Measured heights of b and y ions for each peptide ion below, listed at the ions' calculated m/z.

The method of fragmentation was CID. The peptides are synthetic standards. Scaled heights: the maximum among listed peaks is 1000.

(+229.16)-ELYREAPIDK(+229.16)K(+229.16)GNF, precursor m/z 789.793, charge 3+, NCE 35
1) 359.21 (40) <b1>
2) 396.23 (10) <b4(2+)>
3) 460.76 (40) <b5(2+)>
4) 472.30 (40) <b2>
5) 496.27 (30) <b6(2+)>
6) 526.34 (320) <y5(2+)>
7) 544.80 (20) <b7(2+)>
8) 583.85 (40) <y6(2+)>
9) 601.34 (40) <b8(2+)>
10) 635.36 (30) <b3>
11) 658.86 (1000) <b9(2+)>
12) 688.92 (90) <y8(2+)>
13) 694.41 (40) <y4>
14) 724.44 (90) <y9(2+)>
15) 837.48 (30) <b10(2+)>
16) 867.01 (20) <y11(2+)>
17) 920.50 (40) <b5>
18) 948.54 (30) <y12(2+)>
19) 991.54 (50) <b6>
20) 1005.08 (90) <y13(2+)>
21) 1016.11 (20) <b11(2+)>
22) 1051.67 (410) <y5>
23) 1088.59 (50) <b7>
24) 1166.69 (20) <y6>
25) 1201.68 (20) <b8>
26) 1316.70 (250) <b9>
27) 1376.83 (20) <y8>
28) 1447.87 (10) <y9>

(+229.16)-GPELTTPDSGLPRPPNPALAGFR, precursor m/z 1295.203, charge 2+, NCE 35
1) 513.29 (90) <b3>
2) 563.33 (10) <y5>
3) 598.34 (30) <y11(2+)>
4) 626.37 (80) <b4>
5) 634.37 (10) <y6>
6) 727.42 (100) <b5>
7) 731.42 (50) <y7>
8) 775.92 (260) <b13(2+)>
9) 828.47 (140) <b6>
10) 845.46 (10) <y8>
11) 872.98 (30) <b15(2+)>
12) 881.47 (50) <y17(2+)>
13) 925.52 (10) <b7>
14) 930.00 (20) <b16(2+)>
15) 942.52 (20) <y9>
16) 978.52 (30) <b17(2+)>
17) 1014.04 (40) <b18(2+)>
18) 1039.57 (490) <y10>
19) 1040.55 (1000) <b8>
20) 1070.58 (20) <b19(2+)>
21) 1103.58 (30) <y21(2+)>
22) 1106.10 (30) <b20(2+)>
23) 1127.58 (30) <b9>
24) 1134.61 (30) <b21(2+)>
25) 1152.11 (50) <y22(2+)>
26) 1184.60 (50) <b10>
27) 1195.67 (70) <y11>
28) 1208.15 (100) <b22(2+)>
29) 1297.68 (20) <b11>
30) 1394.74 (90) <b12>
31) 1405.81 (20) <y13>
32) 1462.83 (30) <y14>
33) 1549.86 (850) <y15>
34) 1550.84 (520) <b13>
35) 1647.89 (20) <b14>
36) 1664.89 (10) <y16>
37) 1744.94 (50) <b15>
38) 1761.94 (40) <y17>
39) 1858.99 (60) <b16>
40) 1862.99 (10) <y18>

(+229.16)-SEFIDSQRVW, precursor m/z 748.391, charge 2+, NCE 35
1) 304.17 (10) <y2>
2) 317.20 (40) <b1>
3) 446.24 (130) <b2>
4) 460.27 (20) <y3>
5) 588.33 (50) <y4>
6) 593.31 (120) <b3>
7) 596.81 (510) <b8(2+)>
8) 646.35 (180) <b9(2+)>
9) 675.36 (960) <y5>
10) 706.40 (140) <b4>
11) 790.38 (60) <y6>
12) 821.42 (1000) <b5>
13) 903.47 (50) <y7>
14) 908.46 (40) <b6>
15) 1036.51 (40) <b7>
16) 1050.54 (130) <y8>
17) 1179.58 (40) <y9>

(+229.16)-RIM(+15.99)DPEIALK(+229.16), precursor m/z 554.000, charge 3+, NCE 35
1) 376.28 (60) <y1>
2) 381.21 (1000) <b4(2+)>
3) 450.29 (10) <y6(2+)>
4) 489.36 (60) <y2>
5) 494.26 (90) <b6(2+)>
6) 560.40 (50) <y3>
7) 586.32 (50) <b8(2+)>
8) 642.86 (10) <b9(2+)>
9) 673.48 (40) <y4>
10) 761.42 (20) <b4>
11) 899.58 (490) <y6>

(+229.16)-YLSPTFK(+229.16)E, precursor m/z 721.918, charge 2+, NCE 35
1) 377.22 (10) <y4(2+)>
2) 393.23 (670) <b1>
3) 505.32 (200) <y2>
4) 506.32 (650) <b2>
5) 525.81 (20) <y7(2+)>
6) 593.35 (740) <b3>
7) 648.39 (840) <b7(2+)>
8) 652.39 (130) <y3>
9) 690.40 (350) <b4>
10) 753.43 (90) <y4>
11) 791.45 (70) <b5>
12) 850.49 (1000) <y5>
13) 937.52 (860) <y6>
14) 938.52 (320) <b6>
15) 1050.60 (540) <y7>

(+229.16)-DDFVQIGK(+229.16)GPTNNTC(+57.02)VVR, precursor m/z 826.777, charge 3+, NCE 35
1) 345.20 (133) <b1>
2) 460.22 (533) <b2>
3) 533.29 (44) <y4>
4) 607.29 (267) <b3>
5) 634.33 (89) <y5>
6) 681.40 (578) <b8(2+)>
7) 706.36 (289) <b4>
8) 709.91 (378) <b9(2+)>
9) 737.90 (133) <y11(2+)>
10) 748.38 (133) <y6>
11) 758.43 (44) <b10(2+)>
12) 766.41 (556) <y12(2+)>
13) 808.96 (267) <b11(2+)>
14) 834.42 (289) <b5>
15) 862.42 (89) <y7>
16) 865.98 (111) <b12(2+)>
17) 886.99 (267) <y14(2+)>
18) 923.00 (178) <b13(2+)>
19) 936.52 (178) <y15(2+)>
20) 947.50 (244) <b6>
21) 963.47 (44) <y8>
22) 973.52 (44) <b14(2+)>
23) 1004.53 (111) <b7>
24) 1010.05 (1000) <y16(2+)>
25) 1053.54 (178) <b15(2+)>
26) 1060.52 (267) <y9>
27) 1067.57 (311) <y17(2+)>
28) 1103.07 (111) <b16(2+)>
29) 1117.54 (400) <y10>
30) 1152.61 (489) <b17(2+)>
31) 1531.82 (67) <y12>

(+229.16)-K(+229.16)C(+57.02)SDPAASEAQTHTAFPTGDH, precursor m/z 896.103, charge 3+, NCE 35
1) 328.13 (30) <y3>
2) 429.17 (30) <y4>
3) 475.26 (970) <b4(2+)>
4) 491.72 (10) <y9(2+)>
5) 526.23 (330) <y5>
6) 559.31 (70) <b6(2+)>
7) 587.43 (20) <b1>
8) 594.83 (80) <b7(2+)>
9) 638.34 (50) <b8(2+)>
10) 641.79 (20) <y12(2+)>
11) 673.29 (160) <y6>
12) 702.86 (170) <b9(2+)>
13) 706.32 (10) <y13(2+)>
14) 738.38 (170) <b10(2+)>
15) 744.33 (80) <y7>
16) 747.46 (20) <b2>
17) 749.83 (30) <y14(2+)>
18) 785.35 (10) <y15(2+)>
19) 802.41 (250) <b11(2+)>
20) 820.87 (10) <y16(2+)>
21) 834.49 (40) <b3>
22) 845.38 (180) <y8>
23) 852.93 (150) <b12(2+)>
24) 869.40 (370) <y17(2+)>
25) 921.46 (90) <b13(2+)>
26) 949.52 (590) <b4>
27) 971.99 (190) <b14(2+)>
28) 982.44 (90) <y9>
29) 1007.51 (370) <b15(2+)>
30) 1050.44 (10) <y20(2+)>
31) 1081.04 (1000) <b16(2+)>
32) 1083.49 (90) <y10>
33) 1117.61 (10) <b6>
34) 1129.57 (30) <b17(2+)>
35) 1180.09 (50) <b18(2+)>
36) 1188.64 (60) <b7>
37) 1208.60 (10) <b19(2+)>
38) 1211.54 (30) <y11>
39) 1266.12 (500) <b20(2+)>
40) 1275.68 (40) <b8>
41) 1282.58 (40) <y12>
42) 1404.72 (40) <b9>
43) 1411.62 (10) <y13>
44) 1475.76 (30) <b10>
45) 1498.66 (30) <y14>
46) 1603.82 (20) <b11>
47) 1704.86 (10) <b12>
48) 1737.78 (140) <y17>

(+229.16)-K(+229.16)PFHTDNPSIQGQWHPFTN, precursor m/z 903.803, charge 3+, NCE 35
1) 294.22 (10) <b1(2+)>
2) 342.74 (20) <b2(2+)>
3) 381.18 (20) <y3>
4) 416.28 (51) <b3(2+)>
5) 465.22 (20) <y7(2+)>
6) 478.23 (194) <y4>
7) 484.81 (102) <b4(2+)>
8) 535.33 (61) <b5(2+)>
9) 587.43 (296) <b1>
10) 592.85 (796) <b6(2+)>
11) 614.30 (41) <y10(2+)>
12) 615.29 (102) <y5>
13) 649.87 (479) <b7(2+)>
14) 657.81 (20) <y11(2+)>
15) 684.48 (41) <b2>
16) 698.39 (163) <b8(2+)>
17) 706.34 (71) <y12(2+)>
18) 741.91 (153) <b9(2+)>
19) 763.36 (61) <y13(2+)>
20) 798.45 (173) <b10(2+)>
21) 801.37 (82) <y6>
22) 831.55 (143) <b3>
23) 862.48 (265) <b11(2+)>
24) 871.40 (592) <y15(2+)>
25) 890.99 (51) <b12(2+)>
26) 929.43 (51) <y7>
27) 939.93 (51) <y16(2+)>
28) 955.02 (469) <b13(2+)>
29) 968.61 (71) <b4>
30) 986.45 (163) <y8>
31) 1013.46 (143) <y17(2+)>
32) 1048.06 (510) <b14(2+)>
33) 1061.99 (61) <y18(2+)>
34) 1069.66 (61) <b5>
35) 1114.51 (92) <y9>
36) 1116.59 (1000) <b15(2+)>
37) 1165.12 (31) <b16(2+)>
38) 1184.68 (163) <b6>
39) 1227.59 (51) <y10>
40) 1289.17 (10) <b18(2+)>
41) 1298.73 (112) <b7>
42) 1314.62 (41) <y11>
43) 1395.78 (31) <b8>
44) 1411.68 (82) <y12>
45) 1482.81 (10) <b9>
46) 1525.72 (61) <y13>
47) 1595.89 (20) <b10>

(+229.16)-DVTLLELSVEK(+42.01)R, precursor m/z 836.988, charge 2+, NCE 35
1) 345.22 (1000) <y2>
2) 444.27 (200) <b2>
3) 474.27 (40) <y3>
4) 508.29 (10) <y8(2+)>
5) 545.31 (360) <b3>
6) 573.34 (100) <y4>
7) 615.36 (60) <y10(2+)>
8) 658.40 (680) <b4>
9) 660.37 (340) <y5>
10) 664.89 (70) <y11(2+)>
11) 749.93 (90) <b11(2+)>
12) 771.48 (450) <b5>
13) 773.45 (920) <y6>
14) 900.52 (720) <b6>
15) 902.49 (500) <y7>
16) 1013.61 (390) <b7>
17) 1015.58 (480) <y8>
18) 1100.64 (140) <b8>
19) 1128.66 (210) <y9>
20) 1229.71 (460) <y10>
21) 1328.78 (720) <y11>
22) 1498.86 (80) <b11>

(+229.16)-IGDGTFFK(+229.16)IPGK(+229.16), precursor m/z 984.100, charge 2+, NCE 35
1) 343.25 (50) <b1>
2) 376.28 (110) <y1>
3) 400.28 (30) <b2>
4) 433.30 (30) <y2>
5) 515.30 (590) <b3>
6) 530.35 (910) <y3>
7) 572.32 (20) <b4>
8) 574.38 (30) <y6(2+)>
9) 643.43 (190) <y4>
10) 647.92 (40) <y7(2+)>
11) 662.89 (170) <b8(2+)>
12) 673.37 (50) <b5>
13) 698.44 (20) <y8(2+)>
14) 719.43 (150) <b9(2+)>
15) 726.95 (1000) <y9(2+)>
16) 767.96 (30) <b10(2+)>
17) 784.47 (20) <y10(2+)>
18) 796.47 (40) <b11(2+)>
19) 812.98 (160) <y11(2+)>
20) 820.44 (90) <b6>
21) 967.51 (80) <b7>
22) 1000.69 (100) <y5>
23) 1147.76 (110) <y6>
24) 1294.83 (80) <y7>
25) 1324.77 (370) <b8>
26) 1395.88 (30) <y8>
27) 1437.85 (870) <b9>
28) 1452.90 (680) <y9>
29) 1567.92 (20) <y10>
30) 1591.92 (30) <b11>
31) 1624.95 (120) <y11>

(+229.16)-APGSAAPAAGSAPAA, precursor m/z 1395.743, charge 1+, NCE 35
1) 455.28 (40) <b3>
2) 542.31 (60) <b4>
3) 613.35 (210) <b5>
4) 684.39 (470) <b6>
5) 712.36 (190) <y9>
6) 781.44 (30) <b7>
7) 783.40 (40) <y10>
8) 852.48 (170) <b8>
9) 923.51 (250) <b9>
10) 980.54 (120) <b10>
11) 1067.57 (410) <b11>
12) 1095.54 (590) <y14>
13) 1138.61 (1000) <b12>
14) 1235.66 (20) <b13>
15) 1306.70 (190) <b14>

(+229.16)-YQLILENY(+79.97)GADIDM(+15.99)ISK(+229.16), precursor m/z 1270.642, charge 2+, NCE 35
1) 376.28 (100) <y1>
2) 393.23 (110) <b1>
3) 463.31 (290) <y2>
4) 521.29 (460) <b2>
5) 569.30 (10) <y8(2+)>
6) 576.39 (80) <y3>
7) 634.38 (610) <b3>
8) 719.33 (110) <y10(2+)>
9) 723.43 (430) <y4>
10) 747.46 (1000) <b4>
11) 776.35 (30) <y11(2+)>
12) 838.45 (160) <y5>
13) 840.87 (80) <y12(2+)>
14) 860.54 (690) <b5>
15) 897.42 (50) <y13(2+)>
16) 951.54 (460) <y6>
17) 953.96 (190) <y14(2+)>
18) 989.59 (610) <b6>
19) 1010.50 (80) <y15(2+)>
20) 1066.57 (180) <y7>
21) 1074.53 (60) <y16(2+)>
22) 1103.63 (220) <b7>
23) 1137.60 (100) <y8>
24) 1194.62 (340) <y9>
25) 1346.66 (210) <b8>
26) 1403.68 (70) <b9>
27) 1437.65 (150) <y10>
28) 1474.72 (130) <b10>
29) 1551.70 (190) <y11>
30) 1589.74 (300) <b11>
31) 1680.74 (20) <y12>
32) 1702.83 (140) <b12>
33) 1793.82 (160) <y13>
34) 1817.86 (210) <b13>
35) 1906.91 (40) <y14>
36) 1964.89 (20) <b14>